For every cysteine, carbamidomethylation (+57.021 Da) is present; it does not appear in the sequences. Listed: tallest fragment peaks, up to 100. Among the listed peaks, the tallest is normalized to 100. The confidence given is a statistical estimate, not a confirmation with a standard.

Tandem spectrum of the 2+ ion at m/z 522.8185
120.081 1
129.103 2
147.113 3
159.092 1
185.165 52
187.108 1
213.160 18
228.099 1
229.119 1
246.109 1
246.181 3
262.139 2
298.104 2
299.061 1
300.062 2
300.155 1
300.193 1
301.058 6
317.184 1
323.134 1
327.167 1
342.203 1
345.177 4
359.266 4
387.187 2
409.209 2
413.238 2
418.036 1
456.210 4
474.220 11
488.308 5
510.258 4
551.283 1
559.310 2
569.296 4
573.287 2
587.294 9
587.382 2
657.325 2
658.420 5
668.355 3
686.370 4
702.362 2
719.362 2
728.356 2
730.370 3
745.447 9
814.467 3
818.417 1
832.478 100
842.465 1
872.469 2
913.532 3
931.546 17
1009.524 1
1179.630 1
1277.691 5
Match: IVSSAVEIVK (0.99)
PTMs: none
Precursor mass error: -0.2 ppm
Matched intensity: 75%
Cleavages seen: 9 of 9
Source protein: Nuclear pore complex protein Nup154 (LOC113504413, A0A7E5WNZ7)
Residues: 320-329
Neutral mass: 1043.622 Da
Stretches of unproven order: none
Labelled peaks:
ion	m/z
y8	832.478
a2	185.165
b2	213.160
y9	931.546
y7	745.447
y6	658.420
y4	488.308
b7	686.370
y3	359.266
internal-VSSA	345.177
y2	246.181
y1	147.113
y8-H2O	814.467
y9-H2O	913.532
y5	587.382
internal-SAVE	387.187
y1-H2O	129.103
internal-AVEI	413.238
internal-VEI	342.203
internal-SSA	246.109
internal-VS	187.108
b3	300.193
internal-SSA-H2O	228.099
internal-AVE	300.155
internal-VE	229.119

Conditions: Organisms in this study: Spodoptera frugiperda and Trichoplusia ni. Conditions of this sample: strain: High Five; material: cells; extract: tryptic peptides, high pH reversed-phase prefractionated; method: MaxQuant Andromeda peak list, HCD FTMS. The enzyme used for digestion was trypsin. These are deconvoluted peaks, so an ion of higher charge, the precursor included, can appear at its 1+ m/z.